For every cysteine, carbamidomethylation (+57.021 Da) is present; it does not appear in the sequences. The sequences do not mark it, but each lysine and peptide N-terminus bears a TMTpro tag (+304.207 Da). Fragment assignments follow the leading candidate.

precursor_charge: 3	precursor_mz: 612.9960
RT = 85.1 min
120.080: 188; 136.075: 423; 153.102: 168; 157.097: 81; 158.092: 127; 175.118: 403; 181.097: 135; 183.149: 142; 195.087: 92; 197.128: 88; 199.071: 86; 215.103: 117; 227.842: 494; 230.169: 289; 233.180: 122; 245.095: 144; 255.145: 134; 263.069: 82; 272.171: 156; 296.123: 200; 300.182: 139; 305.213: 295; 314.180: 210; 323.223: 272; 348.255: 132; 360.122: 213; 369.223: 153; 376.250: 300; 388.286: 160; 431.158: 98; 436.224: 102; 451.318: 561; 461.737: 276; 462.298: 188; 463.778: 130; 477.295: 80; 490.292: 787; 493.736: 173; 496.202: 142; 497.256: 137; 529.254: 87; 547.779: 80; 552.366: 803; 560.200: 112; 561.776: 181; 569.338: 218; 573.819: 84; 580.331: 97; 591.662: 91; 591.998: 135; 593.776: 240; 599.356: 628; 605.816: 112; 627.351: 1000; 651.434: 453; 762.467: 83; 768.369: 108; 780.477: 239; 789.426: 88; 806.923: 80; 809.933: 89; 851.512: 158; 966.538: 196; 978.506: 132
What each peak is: y1+ +K 451.32, y2+ +T 552.37, y3+ +V 651.43, y4+ +E 780.48, y5+ +A 851.51, y6+ +D 966.54, y8++ +PM[Oxidation] 605.82, b1+ +A 376.25, b2+ +N 490.29, b3+ +H 627.35, b3++ 314.18, b5++ +PM[Oxidation] 436.22, b6++ +D 493.74, b7++ +A 529.25, b8++ +E 593.78, y4-H2O+ 762.47, y8-CH4SO++ 573.82, a1+ 348.26, a2+ 462.30, a3+ 599.36, precursor-CH4SO+++ 591.66, internal PM[Oxidation] 245.10, internal M[Oxidation]D 263.07, internal PM[Oxidation]D 360.12, internal PM[Oxidation]DA 431.16, internal PM[Oxidation]DAE 560.20, tag ion 305.21, precursor-CH4SO+++ isotope 592.00
Top hit: ANHPM[Oxidation]DAEVTK
Confidence: 99%
Competing matches: none
PTMs: oxidation on M5 | Molecular formula: C66[13C]14H131N17[15N]4O25S | Precursor mass error: -1.9 ppm | Share of listed intensity explained: 56% | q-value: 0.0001 | Source protein: AP-2 complex subunit alpha-1 (AP2A1, O95782) | Organism: Homo sapiens | Residues the ladder does not order: P4-M5

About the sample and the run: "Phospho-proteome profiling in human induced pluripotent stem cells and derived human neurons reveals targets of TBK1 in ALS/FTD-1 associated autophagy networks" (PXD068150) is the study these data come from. The sample was sourced from Homo sapiens. The sample: method: TMTpro 18-plex, Orbitrap HCD MS2. Digest: trypsin. Fragmentation type: HCD.